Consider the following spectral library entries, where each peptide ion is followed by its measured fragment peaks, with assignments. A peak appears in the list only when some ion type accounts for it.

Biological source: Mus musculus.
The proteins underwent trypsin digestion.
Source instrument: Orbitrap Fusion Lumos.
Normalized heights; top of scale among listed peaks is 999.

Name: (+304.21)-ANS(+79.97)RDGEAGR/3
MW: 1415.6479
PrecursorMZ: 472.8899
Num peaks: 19
112.09 107 imm(R-NH3)
157.11 32 y1-H2O
158.09 147 y1-NH3
175.12 456 y1
215.11 90 y2-NH3
232.14 43 y2
286.15 88 y3-NH3
303.18 345 y3
305.21 92 intact tag
358.21 71 b4-H3PO4 2+
376.25 109 b1
432.22 35 y4
489.24 999 y5
490.29 80 b2
572.79 48 b9-H3PO4 2+
586.26 96 y6-H2O
604.27 236 y6
830.44 552 b5-H3PO4
1016.51 114 b7-H3PO4
Est. probability: 0.99